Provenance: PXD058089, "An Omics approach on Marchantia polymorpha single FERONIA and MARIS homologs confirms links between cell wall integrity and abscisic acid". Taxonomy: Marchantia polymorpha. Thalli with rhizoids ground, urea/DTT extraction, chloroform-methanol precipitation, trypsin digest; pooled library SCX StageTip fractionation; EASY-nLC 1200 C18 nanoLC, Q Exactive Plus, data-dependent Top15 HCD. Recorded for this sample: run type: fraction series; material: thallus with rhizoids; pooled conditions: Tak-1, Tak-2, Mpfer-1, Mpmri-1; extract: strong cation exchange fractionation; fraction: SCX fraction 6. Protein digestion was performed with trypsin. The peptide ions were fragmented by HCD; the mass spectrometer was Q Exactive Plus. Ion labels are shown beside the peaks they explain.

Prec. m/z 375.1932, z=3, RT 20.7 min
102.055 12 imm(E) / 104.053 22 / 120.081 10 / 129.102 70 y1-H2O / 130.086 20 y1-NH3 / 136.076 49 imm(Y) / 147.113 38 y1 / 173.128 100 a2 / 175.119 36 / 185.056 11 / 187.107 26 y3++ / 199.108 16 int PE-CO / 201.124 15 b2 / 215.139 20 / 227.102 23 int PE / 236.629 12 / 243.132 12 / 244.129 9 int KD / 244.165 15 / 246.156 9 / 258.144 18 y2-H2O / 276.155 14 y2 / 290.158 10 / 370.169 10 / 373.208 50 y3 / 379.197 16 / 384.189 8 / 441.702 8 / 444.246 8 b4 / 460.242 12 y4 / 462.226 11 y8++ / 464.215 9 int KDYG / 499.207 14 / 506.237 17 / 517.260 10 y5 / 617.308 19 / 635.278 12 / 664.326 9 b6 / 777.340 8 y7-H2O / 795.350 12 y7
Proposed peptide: SIKDYGSPEK - confident, 99%
Mods: none
Calculated monoisotopic mass: 1122.5557 Da
Error: +1.8 ppm
Bonds covered: 8 of 9
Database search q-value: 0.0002
Precursor neutral mass: 1122.558 Da
Order taken from the database: S1-I2